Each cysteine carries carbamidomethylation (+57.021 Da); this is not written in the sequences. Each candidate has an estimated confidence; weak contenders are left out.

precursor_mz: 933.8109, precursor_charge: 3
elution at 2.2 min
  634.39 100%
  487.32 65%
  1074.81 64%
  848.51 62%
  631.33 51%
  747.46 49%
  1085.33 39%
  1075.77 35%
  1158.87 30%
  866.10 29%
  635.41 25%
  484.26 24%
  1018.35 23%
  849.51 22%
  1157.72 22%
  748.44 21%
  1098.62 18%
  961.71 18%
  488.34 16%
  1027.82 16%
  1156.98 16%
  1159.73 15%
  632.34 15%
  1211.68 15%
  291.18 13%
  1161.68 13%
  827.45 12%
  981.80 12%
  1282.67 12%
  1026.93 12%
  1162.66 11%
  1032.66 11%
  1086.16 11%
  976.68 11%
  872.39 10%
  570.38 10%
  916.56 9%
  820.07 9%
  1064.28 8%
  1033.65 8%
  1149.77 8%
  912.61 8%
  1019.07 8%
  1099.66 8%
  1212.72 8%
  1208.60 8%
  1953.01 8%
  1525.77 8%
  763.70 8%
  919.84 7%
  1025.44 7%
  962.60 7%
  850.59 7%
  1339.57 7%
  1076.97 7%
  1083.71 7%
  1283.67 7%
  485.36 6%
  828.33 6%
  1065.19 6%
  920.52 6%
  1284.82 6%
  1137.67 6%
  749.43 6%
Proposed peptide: GEPAEFPVN[Deamidated]GVIAGWIEALTLM[Oxidation]PVGSK
ID confidence: strong
Chemical formula: C128H199N29O39S
Calculated mass: 2798.4201 Da
Mass error: -3.3 ppm
Share of listed intensity explained: 77%
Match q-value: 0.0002
Precursor neutral mass: 2798.411 Da
Order taken from the database: G1-E5, P7-V8, N9-V11, P23-V24, G25-K27
Assignments:
634.39  y6
487.32  y5
1074.81  b21-H2O++
848.51  y8
631.33  b6
747.46  y7
1085.33  y21++
1158.87  y22++
635.41  y6 isotope
484.26  b5
1018.35  b20-H2O++
849.51  y8 isotope
748.44  y7 isotope
1098.62  b11
961.71  y9
488.34  y5 isotope
1027.82  y20-H2O++
1156.98  b22++
632.34  b6 isotope
1211.68  b12
291.18  y3
1161.68  y11
827.45  b8
1282.67  b13
1026.93  b20++
1162.66  y11 isotope
1032.66  y10
976.68  b19++
820.07  b16++
1033.65  y10 isotope
1149.77  y22-H2O++
1099.66  b11 isotope
1212.72  b12 isotope
1525.77  b15
763.70  b15++
962.60  y9 isotope
1339.57  b14
1083.71  b21++
485.36  b5 isotope
828.33  b8 isotope

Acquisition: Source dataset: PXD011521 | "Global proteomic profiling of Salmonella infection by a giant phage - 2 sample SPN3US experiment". Digestion was done with trypsin. Data acquired on LTQ Orbitrap Velos. The fragment scans are low resolution (about ±0.5 m/z).